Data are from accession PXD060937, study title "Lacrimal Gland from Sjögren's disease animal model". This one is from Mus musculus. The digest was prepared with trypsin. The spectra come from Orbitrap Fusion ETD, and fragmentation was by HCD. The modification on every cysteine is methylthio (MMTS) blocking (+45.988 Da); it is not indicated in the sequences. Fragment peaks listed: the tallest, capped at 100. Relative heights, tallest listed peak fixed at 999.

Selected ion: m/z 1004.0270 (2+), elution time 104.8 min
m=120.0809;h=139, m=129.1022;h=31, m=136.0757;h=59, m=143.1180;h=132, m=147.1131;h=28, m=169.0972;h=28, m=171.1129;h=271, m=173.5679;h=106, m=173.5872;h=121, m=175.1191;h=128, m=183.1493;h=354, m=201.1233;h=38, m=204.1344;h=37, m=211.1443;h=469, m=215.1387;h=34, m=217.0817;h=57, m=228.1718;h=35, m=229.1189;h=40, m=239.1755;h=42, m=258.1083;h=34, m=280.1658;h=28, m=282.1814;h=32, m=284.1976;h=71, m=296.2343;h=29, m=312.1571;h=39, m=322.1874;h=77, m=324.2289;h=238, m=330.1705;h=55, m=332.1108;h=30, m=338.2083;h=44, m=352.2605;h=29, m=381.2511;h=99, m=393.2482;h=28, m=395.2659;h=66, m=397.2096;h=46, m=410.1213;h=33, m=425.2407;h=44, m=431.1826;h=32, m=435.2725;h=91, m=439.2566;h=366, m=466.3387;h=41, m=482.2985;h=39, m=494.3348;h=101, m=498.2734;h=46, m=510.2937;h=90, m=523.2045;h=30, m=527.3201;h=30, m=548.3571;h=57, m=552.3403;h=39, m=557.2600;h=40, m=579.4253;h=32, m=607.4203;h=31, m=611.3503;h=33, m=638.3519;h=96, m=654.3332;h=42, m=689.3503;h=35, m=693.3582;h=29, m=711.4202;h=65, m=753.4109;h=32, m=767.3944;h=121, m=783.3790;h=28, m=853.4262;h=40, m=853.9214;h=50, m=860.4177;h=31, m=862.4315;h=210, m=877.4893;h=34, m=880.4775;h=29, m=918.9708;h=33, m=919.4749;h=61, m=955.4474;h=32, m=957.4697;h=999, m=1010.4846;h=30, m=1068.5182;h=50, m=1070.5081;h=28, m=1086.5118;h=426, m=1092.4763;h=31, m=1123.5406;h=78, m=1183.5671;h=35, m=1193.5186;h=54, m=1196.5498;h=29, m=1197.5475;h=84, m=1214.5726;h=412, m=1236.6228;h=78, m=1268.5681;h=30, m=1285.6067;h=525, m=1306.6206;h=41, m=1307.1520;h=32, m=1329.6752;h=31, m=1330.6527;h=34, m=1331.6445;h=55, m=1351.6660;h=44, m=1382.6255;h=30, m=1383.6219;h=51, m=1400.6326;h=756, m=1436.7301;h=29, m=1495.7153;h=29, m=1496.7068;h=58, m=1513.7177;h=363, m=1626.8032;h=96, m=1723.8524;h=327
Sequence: AVLPLLDAQEPCYLLFR [near certain]
Modifications: only the fixed ones
Formula: C93H147N21O24S2
Calculated mass: 2006.0369 Da
Mass error: +1.3 ppm
Bonds covered: 15 of 16
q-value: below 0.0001
Protein match: Twinfilin-2 (Twf2, Q9Z0P5)
Observed mass: 2006.039 Da
Stretches of unproven order: A1-V2
Fragment matches:
  957.4697 y7
  1400.6326 y11
  1285.6067 y10
  211.1443 int LP
  1086.5118 y8
  1214.5726 y9
  439.2566 int PLLD
  1513.7177 y12
  183.1493 int LP-CO
  1723.8524 y14
  171.1129 b2
  324.2289 int LPL
  862.4315 y14++
  120.0809 immonium F
  143.1180 a2
  175.1191 y1
  494.3348 b5
  381.2511 b4
  1626.8032 y13
  638.3519 int PLLDAQ
  435.2725 y3
  510.2937 int PLLDA
  1197.5475 y9-NH3
  322.1874 y2
  284.1976 b3
  711.4202 y5
  919.4749 y15++ iso1
  136.0757 immonium Y
  548.3571 y4
  853.9214 y14-NH3++
  466.3387 a5
  229.1189 int LD
  853.4262 y14-H2O++
  201.1233 int LD-CO
  258.1083 int QE
  410.1213 int PCY
  918.9708 y15++
  579.4253 a6
  607.4203 b6
  860.4177 y6
  1382.6255 y11-H2O
  523.2045 int PCYL
  1495.7153 y12-H2O
  1196.5498 y9-H2O